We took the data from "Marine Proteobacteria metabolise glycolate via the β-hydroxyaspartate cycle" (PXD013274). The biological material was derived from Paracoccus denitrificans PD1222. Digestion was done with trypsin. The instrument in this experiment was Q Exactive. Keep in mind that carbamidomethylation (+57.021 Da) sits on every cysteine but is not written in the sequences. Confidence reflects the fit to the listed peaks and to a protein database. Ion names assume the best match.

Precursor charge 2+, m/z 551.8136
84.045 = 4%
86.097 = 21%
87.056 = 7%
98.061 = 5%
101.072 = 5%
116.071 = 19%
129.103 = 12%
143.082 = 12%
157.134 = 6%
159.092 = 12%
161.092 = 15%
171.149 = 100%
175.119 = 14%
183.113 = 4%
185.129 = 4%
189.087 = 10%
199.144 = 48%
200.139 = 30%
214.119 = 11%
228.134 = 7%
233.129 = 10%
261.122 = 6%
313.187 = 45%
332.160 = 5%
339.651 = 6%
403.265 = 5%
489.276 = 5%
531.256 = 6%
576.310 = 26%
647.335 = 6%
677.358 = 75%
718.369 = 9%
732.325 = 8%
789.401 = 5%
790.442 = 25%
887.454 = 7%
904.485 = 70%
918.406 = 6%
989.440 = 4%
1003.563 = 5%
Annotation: 175.119 y1+ +R; 489.276 y4+ +QSV; 576.310 y5+ +S; 677.358 y6+ +T; 790.442 y7+ +I; 904.485 y8+ +N; 1003.563 y9+ +V; 199.144 b2+ +VV; 313.187 b3+ +N; 887.454 y8-NH3+; 171.149 a2+; 161.092 int(TS-CO); 189.087 int(TS); 200.139 int(NI-CO); 214.119 int(VN); 228.134 int(NI); 84.045 Imm-Q-NH3; 86.097 Imm-L/I; 87.056 Imm-N; 101.072 Imm-Q
Peptide: VVNITSQSVR
Confidence: 0.99
Formula: C46H83N15O16 | Share of listed intensity explained: 78% | Bonds covered: 7 of 9 | Protein's organism: Paracoccus denitrificans | Precursor neutral mass: 1101.613 Da | Stretches of unproven order: Q7-V9